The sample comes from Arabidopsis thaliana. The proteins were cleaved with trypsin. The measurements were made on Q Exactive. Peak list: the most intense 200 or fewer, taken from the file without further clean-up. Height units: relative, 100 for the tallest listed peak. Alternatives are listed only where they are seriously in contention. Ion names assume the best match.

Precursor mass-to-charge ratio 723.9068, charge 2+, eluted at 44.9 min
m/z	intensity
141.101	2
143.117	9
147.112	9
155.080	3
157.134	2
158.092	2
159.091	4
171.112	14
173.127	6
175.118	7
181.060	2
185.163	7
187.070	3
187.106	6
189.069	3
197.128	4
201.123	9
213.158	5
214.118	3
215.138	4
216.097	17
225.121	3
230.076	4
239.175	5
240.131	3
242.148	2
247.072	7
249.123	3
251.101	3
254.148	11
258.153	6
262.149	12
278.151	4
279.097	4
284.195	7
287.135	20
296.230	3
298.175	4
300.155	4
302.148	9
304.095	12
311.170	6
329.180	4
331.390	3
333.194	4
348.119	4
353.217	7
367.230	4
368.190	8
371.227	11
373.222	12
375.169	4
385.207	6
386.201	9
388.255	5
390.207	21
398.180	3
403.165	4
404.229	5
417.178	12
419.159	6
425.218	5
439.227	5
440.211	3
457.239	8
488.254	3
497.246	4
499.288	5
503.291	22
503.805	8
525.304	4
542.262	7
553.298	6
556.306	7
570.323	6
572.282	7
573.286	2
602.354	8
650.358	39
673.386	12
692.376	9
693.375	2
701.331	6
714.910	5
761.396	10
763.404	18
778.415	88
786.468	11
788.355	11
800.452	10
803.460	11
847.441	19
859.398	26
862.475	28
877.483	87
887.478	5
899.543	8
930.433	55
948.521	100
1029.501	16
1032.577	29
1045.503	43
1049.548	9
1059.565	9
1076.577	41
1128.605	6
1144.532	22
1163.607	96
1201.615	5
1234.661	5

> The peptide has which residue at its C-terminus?
R (arginine).

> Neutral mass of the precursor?
It is 1445.799 Da, since (m/z − 1.00728) × 2 gives that value.

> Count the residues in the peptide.
The peptide is 13 residues long.

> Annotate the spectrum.
y1 175.118 | y2 262.149 | y3 390.207 | y4 503.291 | y5 650.358 | y6 778.415 | y7 877.483 | y8 948.521 | y9 1076.577 | y10 1163.607 | b2 171.112 | b3 284.195 | b4 371.227 | b5 499.288 | b6 570.323 | y1-17 158.092 | y6-17 761.396 | b4-18 353.217 | b6-17 553.298 | a2 143.117 | internal IS-28 173.127 | internal IS 201.123 | internal SQ 216.097 | internal LQ 242.148 | internal SQA 287.135 | internal ISQ-18 311.170 | internal ISQ 329.180 | internal GISQ 386.201

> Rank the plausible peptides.
LGISQAVQFLQSR (99%)
Looks chimeric with: IGMDVAASEFFMK (2+, m/z 723.34): y1 147.112 | y2 278.151 | b4 417.178 | y3 425.218 | y5 701.331 | y6 788.355 | y7 859.398 | y8 930.433 | y9 1029.501 | y10 1144.532